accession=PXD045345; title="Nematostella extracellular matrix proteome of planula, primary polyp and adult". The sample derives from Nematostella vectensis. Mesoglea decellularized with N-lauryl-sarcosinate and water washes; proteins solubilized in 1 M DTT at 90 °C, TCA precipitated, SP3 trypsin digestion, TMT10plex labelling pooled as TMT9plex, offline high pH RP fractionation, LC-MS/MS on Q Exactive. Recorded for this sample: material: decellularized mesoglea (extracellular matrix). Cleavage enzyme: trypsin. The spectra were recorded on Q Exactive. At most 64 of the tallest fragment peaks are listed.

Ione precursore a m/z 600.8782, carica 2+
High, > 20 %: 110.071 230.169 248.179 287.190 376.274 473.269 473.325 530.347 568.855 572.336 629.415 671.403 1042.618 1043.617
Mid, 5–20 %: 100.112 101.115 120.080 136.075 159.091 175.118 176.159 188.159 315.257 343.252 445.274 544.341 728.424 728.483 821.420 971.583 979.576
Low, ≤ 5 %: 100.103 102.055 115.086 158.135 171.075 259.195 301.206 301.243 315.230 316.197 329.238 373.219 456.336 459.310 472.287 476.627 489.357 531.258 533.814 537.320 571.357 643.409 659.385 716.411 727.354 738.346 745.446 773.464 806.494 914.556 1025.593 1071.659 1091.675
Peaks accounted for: 376.274 (y1 +K[TMT6plex]) | 473.325 (y2 +P) | 530.347 (y3 +G) | 629.415 (y4 +V) | 728.483 (y5 +V) | 914.556 (y6 +W) | 287.190 (b1 +[TMT6plex]-G) | 473.269 (b2 +W) | 572.336 (b3 +V) | 671.403 (b4 +V) | 728.424 (b5 +G) | 259.195 (a1) | 445.274 (a2) | 544.341 (a3) | 643.409 (a4) | 159.091 (W immonium) | 230.169 (whole tag)
Top candidate: [TMT6plex]-GWVVGPK[TMT6plex]
ID confidence: near certain
Close rivals: none found
Modifications: a TMT 6/10/11-plex tag on the N-terminus and a TMT 6/10/11-plex tag on K7
Theoretical neutral mass: 1199.7432 Da
Intensity explained: 53%
Bond coverage: 6 of 6
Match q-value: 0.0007
Protein match: Sorting nexin-17 (NEMVEDRAFT_v1g230183, A7SGL2)
Taxon: Nematostella vectensis
Measured neutral mass: 1199.742 Da
Residues whose order the peaks leave open: none